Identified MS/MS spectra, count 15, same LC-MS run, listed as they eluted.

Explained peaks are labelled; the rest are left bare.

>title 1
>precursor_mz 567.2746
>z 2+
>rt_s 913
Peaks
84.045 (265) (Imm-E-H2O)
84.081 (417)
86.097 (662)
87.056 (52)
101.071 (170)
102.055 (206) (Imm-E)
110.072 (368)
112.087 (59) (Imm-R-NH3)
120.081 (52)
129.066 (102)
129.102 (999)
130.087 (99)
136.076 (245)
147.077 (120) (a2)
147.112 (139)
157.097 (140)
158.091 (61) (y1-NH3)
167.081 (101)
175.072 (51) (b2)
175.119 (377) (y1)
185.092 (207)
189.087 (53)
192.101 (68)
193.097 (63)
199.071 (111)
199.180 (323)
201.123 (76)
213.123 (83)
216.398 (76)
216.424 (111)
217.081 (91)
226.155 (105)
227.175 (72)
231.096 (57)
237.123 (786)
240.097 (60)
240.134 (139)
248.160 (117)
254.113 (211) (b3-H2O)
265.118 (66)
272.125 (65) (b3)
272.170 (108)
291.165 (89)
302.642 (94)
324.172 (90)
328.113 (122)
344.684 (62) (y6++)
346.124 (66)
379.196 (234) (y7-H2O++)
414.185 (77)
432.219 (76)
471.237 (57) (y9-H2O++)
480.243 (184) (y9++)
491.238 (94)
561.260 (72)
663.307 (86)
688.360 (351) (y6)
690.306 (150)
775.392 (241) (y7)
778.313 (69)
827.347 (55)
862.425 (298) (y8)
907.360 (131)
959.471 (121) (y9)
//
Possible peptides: {"SSPSSPTESVR": "very strong"}
Calculated monoisotopic mass: 1132.5360 Da; Cleavages seen: 5 of 10

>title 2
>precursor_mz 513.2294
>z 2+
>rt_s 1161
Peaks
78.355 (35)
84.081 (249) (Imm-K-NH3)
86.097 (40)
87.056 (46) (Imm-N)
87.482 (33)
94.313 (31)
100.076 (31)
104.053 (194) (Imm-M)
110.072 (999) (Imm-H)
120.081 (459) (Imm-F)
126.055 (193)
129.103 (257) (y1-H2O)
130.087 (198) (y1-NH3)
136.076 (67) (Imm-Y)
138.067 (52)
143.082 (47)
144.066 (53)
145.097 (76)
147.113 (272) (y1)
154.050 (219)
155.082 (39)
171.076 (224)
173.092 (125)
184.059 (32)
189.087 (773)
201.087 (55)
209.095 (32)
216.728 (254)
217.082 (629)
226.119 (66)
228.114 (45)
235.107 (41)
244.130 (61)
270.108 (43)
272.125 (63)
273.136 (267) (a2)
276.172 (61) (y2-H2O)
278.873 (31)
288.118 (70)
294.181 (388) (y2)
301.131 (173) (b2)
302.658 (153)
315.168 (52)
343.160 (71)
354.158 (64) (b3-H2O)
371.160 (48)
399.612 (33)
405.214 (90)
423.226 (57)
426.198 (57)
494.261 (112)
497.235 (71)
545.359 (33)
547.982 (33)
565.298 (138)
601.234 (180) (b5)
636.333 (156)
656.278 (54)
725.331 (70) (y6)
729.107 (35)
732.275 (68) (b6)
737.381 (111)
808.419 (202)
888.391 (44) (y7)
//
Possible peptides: {"HYADNMFK": "very strong"}
Calculated monoisotopic mass: 1024.4437 Da; Cleavages seen: 5 of 7
Looks chimeric with: SEATAAAEFK [z=2] - b2 217.082, b3 288.118, y3 423.226, y4 494.261, y5 565.298, y6 636.333, y7 737.381, y8 808.419

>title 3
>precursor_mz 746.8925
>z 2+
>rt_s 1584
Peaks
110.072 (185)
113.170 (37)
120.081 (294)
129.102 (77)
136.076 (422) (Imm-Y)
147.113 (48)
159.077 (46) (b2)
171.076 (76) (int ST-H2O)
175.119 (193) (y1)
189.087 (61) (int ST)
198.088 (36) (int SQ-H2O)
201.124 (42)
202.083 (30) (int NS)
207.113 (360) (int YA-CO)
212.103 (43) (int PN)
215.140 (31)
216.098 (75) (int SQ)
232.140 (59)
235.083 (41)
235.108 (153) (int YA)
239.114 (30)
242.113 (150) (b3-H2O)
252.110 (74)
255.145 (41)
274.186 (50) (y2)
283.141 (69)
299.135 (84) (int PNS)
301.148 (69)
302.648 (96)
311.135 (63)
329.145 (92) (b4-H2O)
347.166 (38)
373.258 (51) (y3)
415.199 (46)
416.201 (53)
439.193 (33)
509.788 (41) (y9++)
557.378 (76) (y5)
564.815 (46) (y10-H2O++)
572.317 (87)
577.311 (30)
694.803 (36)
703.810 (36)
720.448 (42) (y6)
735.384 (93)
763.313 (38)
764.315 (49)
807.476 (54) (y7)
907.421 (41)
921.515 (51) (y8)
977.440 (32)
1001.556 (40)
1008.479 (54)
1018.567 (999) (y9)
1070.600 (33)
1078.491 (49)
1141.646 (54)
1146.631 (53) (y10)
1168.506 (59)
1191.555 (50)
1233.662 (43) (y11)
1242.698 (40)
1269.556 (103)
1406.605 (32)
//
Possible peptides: {"ASTSQPNSYALVVR": "very strong"}
Calculated monoisotopic mass: 1491.7682 Da; Cleavages seen: 11 of 13

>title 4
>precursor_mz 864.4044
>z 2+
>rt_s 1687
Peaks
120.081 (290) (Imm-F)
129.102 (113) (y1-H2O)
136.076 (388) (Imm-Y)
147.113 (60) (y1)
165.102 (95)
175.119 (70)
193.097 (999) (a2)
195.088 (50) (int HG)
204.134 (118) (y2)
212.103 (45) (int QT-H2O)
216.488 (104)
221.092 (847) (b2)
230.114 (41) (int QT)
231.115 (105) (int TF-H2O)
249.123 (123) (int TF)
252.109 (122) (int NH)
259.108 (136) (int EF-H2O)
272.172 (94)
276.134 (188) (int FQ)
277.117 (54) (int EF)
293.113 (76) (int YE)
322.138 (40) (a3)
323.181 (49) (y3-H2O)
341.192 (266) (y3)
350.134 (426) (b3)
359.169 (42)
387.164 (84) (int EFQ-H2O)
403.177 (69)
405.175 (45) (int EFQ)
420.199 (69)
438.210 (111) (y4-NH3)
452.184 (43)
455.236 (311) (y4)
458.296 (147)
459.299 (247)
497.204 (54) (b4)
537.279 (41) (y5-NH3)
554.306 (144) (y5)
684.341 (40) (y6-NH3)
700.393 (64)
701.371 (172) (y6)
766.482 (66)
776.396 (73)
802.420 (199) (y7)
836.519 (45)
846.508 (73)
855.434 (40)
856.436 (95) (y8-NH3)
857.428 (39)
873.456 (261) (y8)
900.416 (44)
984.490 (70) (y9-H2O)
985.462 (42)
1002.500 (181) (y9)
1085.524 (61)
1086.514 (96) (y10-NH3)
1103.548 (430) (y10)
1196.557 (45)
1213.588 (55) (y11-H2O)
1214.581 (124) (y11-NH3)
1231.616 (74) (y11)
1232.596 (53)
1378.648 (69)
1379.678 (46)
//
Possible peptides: {"GYEFQTEATFVNHGK": "very strong"}
Calculated monoisotopic mass: 1726.7951 Da; Cleavages seen: 13 of 14

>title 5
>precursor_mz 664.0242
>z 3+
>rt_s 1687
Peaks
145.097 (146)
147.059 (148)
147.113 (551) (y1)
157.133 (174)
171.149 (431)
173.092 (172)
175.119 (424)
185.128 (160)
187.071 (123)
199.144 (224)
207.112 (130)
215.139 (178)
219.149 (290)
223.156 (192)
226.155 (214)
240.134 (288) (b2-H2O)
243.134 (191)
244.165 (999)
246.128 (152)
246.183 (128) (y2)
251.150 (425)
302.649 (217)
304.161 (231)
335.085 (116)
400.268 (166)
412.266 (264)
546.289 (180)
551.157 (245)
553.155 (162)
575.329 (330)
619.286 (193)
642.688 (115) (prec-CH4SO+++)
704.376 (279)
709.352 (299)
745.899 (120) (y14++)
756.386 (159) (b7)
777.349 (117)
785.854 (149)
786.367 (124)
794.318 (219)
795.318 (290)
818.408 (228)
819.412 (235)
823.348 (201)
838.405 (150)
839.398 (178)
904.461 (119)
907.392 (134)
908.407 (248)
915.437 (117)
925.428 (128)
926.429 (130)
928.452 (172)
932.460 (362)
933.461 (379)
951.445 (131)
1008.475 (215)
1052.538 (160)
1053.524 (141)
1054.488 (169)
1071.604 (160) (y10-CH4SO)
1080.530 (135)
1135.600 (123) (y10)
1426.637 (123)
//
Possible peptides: {"KELEAQGVSGDKLEM(+15.99)LVK": "strong"}
Calculated monoisotopic mass: 1989.0452 Da; Cleavages seen: 5 of 17

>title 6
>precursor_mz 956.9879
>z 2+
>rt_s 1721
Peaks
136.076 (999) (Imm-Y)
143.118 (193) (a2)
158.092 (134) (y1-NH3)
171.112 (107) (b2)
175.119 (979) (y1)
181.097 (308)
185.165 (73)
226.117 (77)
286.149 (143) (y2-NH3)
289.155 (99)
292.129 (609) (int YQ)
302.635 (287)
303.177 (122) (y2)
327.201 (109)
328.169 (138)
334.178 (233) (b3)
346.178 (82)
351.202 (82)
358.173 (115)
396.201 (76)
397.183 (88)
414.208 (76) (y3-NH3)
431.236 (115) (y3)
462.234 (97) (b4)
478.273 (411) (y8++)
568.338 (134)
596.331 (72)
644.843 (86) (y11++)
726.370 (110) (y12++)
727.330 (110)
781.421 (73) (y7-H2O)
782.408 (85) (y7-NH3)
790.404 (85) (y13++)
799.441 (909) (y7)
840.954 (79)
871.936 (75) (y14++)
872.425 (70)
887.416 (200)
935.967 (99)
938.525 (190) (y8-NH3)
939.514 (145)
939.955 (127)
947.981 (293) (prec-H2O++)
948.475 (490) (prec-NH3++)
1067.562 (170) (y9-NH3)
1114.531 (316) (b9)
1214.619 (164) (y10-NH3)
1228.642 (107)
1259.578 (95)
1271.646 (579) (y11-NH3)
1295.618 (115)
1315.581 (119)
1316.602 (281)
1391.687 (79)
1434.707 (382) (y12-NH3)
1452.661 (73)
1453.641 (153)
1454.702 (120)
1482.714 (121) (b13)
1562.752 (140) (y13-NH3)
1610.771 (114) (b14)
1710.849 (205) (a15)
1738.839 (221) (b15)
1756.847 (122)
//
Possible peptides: {"GIYQYGFERPSAIQQR": "very strong"}
Calculated monoisotopic mass: 1911.9591 Da; Cleavages seen: 9 of 15

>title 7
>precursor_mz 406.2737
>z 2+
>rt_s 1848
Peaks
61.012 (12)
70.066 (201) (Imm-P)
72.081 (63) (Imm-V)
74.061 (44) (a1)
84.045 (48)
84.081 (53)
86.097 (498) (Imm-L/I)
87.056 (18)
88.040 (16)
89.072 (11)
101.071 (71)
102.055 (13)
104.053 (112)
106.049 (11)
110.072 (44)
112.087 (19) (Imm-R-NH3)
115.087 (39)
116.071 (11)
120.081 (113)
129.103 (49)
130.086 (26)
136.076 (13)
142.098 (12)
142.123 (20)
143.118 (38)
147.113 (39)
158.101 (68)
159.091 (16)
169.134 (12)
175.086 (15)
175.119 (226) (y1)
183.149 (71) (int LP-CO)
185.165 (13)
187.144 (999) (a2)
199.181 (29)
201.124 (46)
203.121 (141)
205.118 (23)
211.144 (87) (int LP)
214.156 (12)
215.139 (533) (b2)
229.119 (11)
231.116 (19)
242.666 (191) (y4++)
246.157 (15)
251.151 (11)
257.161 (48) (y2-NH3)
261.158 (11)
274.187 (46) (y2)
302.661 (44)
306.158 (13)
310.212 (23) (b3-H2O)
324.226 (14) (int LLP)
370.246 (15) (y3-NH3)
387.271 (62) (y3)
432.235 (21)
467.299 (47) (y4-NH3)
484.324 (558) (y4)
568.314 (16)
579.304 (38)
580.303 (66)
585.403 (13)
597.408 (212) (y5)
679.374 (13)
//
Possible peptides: {"TLLPIVR": "very strong"}
Calculated monoisotopic mass: 810.5327 Da; Cleavages seen: 5 of 6

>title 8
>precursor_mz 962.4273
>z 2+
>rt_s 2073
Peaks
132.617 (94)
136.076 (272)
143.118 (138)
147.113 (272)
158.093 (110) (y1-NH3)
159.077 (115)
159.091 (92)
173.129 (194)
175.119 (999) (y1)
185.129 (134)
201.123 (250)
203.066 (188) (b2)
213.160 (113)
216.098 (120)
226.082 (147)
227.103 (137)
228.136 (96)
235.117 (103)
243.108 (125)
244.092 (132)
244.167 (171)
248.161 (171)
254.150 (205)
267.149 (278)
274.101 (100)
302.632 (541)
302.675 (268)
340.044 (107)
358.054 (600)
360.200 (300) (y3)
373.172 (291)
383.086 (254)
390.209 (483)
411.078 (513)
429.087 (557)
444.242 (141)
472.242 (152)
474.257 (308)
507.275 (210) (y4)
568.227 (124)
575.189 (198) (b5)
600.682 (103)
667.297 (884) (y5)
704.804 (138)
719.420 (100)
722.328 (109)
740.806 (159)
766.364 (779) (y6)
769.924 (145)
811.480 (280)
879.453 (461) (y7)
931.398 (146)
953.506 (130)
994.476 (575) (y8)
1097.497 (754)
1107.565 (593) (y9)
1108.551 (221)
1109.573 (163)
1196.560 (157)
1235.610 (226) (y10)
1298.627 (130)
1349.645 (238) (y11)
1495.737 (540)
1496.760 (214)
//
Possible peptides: {"SDENENQLDIVC(+57.02)FANR": "very strong"}
Calculated monoisotopic mass: 1922.8429 Da; Cleavages seen: 11 of 15

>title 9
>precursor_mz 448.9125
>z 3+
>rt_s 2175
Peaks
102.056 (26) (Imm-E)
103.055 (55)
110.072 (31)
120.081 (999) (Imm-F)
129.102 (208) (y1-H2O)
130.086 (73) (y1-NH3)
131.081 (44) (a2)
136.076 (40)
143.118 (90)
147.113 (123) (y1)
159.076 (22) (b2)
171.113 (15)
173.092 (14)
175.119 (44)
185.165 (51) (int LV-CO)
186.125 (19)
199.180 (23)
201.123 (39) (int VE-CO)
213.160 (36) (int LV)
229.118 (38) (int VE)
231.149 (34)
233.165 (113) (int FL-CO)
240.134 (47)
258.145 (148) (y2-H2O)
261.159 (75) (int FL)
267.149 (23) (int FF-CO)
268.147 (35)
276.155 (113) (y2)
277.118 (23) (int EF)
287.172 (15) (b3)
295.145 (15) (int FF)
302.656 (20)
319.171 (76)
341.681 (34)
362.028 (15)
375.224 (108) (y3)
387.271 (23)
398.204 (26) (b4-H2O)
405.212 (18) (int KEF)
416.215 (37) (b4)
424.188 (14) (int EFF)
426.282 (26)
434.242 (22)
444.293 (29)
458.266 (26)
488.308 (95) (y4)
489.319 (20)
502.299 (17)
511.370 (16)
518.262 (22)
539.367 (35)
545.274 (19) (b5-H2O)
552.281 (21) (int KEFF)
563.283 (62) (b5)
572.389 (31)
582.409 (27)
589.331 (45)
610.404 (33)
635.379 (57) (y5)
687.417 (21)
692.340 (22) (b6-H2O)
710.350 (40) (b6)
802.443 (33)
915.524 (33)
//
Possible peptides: {"SAKEFFFLVEK": "very strong"}
Calculated monoisotopic mass: 1343.7125 Da; Cleavages seen: 9 of 10
Looks chimeric with: GLFIIDDKGVLR [z=3] - b2 171.113, y1 175.119, y3 387.271, y4 444.293, y5 572.389, y6 687.417, y7 802.443, y8 915.524

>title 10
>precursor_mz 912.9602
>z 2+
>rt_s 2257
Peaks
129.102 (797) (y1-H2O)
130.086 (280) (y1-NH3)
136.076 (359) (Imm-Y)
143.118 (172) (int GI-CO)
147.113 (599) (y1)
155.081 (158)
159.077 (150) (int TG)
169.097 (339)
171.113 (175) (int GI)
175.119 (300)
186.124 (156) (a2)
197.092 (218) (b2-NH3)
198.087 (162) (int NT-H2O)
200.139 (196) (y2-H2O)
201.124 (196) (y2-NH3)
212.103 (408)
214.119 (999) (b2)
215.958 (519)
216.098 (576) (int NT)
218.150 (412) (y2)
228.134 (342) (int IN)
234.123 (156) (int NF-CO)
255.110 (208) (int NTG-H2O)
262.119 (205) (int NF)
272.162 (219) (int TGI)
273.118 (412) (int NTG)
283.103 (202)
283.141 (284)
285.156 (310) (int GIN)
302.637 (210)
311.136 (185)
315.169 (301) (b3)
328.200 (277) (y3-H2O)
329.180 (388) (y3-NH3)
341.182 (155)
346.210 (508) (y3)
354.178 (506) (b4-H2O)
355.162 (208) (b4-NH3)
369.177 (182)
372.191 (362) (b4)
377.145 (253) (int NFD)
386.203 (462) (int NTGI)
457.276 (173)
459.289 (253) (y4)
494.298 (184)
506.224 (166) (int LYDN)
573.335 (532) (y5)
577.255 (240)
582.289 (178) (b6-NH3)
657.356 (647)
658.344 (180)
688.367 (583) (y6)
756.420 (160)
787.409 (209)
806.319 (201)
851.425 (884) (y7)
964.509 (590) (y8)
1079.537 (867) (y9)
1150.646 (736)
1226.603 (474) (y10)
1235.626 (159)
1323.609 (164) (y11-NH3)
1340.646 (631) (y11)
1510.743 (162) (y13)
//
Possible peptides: {"VNTGINFDLYDNIQAK": "very strong"}
Calculated monoisotopic mass: 1823.9054 Da; Cleavages seen: 14 of 15

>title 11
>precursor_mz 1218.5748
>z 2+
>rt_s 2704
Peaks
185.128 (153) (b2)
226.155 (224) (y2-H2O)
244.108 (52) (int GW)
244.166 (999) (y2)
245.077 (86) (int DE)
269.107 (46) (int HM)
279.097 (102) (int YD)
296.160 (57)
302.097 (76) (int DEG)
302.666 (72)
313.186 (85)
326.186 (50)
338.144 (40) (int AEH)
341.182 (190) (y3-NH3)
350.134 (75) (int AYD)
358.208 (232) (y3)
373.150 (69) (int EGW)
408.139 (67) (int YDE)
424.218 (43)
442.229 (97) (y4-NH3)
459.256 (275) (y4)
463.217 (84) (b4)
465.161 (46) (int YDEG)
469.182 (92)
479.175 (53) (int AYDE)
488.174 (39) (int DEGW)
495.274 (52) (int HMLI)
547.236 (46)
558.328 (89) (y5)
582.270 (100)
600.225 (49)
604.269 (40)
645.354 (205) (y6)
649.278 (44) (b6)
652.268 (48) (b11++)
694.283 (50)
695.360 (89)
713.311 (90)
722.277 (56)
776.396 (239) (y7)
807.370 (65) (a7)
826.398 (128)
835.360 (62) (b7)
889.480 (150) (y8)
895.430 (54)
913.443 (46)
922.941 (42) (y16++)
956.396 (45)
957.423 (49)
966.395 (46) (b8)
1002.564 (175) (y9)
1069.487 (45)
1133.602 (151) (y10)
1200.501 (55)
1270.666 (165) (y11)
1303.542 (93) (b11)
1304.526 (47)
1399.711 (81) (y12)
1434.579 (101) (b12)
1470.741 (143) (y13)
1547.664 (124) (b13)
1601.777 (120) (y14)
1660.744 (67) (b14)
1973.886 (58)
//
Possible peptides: {"IAYDEGWMAEHMLIMSVTNPK": "very strong"}
Calculated monoisotopic mass: 2435.1324 Da; Cleavages seen: 17 of 20

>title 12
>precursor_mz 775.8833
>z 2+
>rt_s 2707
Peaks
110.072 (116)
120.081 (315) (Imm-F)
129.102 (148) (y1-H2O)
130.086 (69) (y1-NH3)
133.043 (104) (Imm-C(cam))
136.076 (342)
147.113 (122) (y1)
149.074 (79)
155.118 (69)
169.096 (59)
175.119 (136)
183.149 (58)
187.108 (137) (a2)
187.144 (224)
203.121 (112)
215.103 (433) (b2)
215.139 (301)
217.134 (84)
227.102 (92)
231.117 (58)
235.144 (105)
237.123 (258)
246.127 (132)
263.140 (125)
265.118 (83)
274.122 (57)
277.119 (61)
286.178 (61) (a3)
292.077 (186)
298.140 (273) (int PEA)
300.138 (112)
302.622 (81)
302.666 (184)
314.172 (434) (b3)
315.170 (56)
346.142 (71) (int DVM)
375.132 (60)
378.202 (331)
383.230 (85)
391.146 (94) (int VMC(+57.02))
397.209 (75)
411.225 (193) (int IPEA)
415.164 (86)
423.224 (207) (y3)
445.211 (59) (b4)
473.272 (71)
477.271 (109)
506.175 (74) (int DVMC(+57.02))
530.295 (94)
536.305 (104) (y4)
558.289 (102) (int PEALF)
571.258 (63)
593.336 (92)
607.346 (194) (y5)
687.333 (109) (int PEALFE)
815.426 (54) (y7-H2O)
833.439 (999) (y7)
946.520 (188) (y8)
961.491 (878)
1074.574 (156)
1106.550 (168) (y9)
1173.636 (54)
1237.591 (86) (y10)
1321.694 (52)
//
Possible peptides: {"VDVMC(+57.02)IPEALFEK": "very strong"}
Calculated monoisotopic mass: 1549.7520 Da; Cleavages seen: 9 of 12

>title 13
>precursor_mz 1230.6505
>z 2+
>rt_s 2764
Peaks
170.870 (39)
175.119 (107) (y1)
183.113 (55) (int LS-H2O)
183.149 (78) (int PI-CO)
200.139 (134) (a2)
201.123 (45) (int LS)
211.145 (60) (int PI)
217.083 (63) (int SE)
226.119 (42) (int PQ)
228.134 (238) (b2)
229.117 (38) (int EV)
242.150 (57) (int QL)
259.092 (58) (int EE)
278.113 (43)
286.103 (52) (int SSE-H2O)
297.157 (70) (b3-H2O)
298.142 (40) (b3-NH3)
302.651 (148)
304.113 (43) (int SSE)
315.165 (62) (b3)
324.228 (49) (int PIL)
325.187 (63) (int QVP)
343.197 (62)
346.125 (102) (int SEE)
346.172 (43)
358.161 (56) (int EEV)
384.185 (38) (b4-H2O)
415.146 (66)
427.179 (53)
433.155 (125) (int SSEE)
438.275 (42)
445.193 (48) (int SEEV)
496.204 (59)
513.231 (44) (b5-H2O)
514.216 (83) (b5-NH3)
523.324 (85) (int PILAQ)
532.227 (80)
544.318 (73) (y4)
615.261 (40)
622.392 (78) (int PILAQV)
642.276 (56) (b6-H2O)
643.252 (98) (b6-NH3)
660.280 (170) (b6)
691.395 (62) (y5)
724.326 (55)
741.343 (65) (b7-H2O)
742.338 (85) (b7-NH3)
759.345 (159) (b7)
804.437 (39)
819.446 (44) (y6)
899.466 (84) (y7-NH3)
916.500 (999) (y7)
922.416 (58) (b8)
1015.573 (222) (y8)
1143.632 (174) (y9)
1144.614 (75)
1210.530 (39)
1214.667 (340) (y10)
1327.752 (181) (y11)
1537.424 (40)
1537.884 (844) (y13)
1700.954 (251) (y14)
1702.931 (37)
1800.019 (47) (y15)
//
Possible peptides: {"NLSSEEVYPILAQVPQFQQLR picked at isotope +1": "strong"}
Calculated monoisotopic mass: 2458.2856 Da; Cleavages seen: 14 of 20

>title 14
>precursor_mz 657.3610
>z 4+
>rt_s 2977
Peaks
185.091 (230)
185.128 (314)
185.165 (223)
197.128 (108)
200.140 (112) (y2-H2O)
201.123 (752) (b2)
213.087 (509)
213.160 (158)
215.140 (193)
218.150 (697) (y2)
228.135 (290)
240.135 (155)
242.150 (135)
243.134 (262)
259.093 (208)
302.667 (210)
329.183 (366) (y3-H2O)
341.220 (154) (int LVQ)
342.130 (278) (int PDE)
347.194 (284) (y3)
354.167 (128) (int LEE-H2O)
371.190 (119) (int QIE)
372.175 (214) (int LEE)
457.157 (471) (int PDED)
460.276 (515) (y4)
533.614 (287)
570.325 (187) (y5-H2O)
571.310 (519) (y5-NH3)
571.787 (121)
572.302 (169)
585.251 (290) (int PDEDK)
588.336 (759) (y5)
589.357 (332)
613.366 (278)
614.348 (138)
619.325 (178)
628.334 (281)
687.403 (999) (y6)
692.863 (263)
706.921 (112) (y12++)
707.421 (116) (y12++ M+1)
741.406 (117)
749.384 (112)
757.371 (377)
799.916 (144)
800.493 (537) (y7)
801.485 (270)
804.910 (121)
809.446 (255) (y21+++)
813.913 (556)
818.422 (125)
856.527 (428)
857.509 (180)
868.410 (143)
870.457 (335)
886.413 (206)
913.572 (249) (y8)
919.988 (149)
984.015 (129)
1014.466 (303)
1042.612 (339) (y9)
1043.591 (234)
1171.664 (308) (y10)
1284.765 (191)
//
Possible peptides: {"SIPDEDKSTLQKLEELLVQIEAK": "very strong"}
Calculated monoisotopic mass: 2625.4113 Da; Cleavages seen: 11 of 22

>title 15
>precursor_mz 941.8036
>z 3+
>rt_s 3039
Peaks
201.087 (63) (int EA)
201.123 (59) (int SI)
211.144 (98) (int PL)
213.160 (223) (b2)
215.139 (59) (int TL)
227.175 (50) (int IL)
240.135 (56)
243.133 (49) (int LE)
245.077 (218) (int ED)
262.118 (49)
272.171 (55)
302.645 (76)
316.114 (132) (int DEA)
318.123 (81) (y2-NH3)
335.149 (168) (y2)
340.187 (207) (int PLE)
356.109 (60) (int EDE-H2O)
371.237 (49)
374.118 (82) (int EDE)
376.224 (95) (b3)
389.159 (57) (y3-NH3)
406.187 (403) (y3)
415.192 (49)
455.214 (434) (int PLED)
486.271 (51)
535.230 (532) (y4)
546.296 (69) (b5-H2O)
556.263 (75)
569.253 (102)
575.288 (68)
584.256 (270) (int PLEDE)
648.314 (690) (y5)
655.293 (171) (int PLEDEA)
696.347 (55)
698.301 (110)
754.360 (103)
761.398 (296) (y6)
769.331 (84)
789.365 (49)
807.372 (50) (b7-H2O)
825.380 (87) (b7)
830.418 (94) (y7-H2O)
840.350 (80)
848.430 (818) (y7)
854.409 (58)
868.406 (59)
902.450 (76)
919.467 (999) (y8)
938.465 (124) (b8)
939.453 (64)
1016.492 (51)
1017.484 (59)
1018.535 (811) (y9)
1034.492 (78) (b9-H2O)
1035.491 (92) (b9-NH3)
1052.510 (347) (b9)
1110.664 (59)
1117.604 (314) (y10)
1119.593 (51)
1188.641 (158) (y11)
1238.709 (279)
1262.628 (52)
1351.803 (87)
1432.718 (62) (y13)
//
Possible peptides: {"LVYSTC(+57.02)TLNPLEDEAVVASILEAC(+57.02)R": "very strong"}
Calculated monoisotopic mass: 2822.3830 Da; Cleavages seen: 16 of 24

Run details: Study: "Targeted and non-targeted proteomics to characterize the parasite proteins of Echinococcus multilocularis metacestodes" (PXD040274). Organism: Echinococcus multilocularis. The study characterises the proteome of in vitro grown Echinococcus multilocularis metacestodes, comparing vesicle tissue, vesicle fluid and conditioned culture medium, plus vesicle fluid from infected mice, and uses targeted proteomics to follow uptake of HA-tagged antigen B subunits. The sample: material: metacestode vesicle tissue; method: nanoLC C18, Q Exactive, data-dependent label-free. Proteins were proteolysed with trypsin. Fragmentation was done with HCD.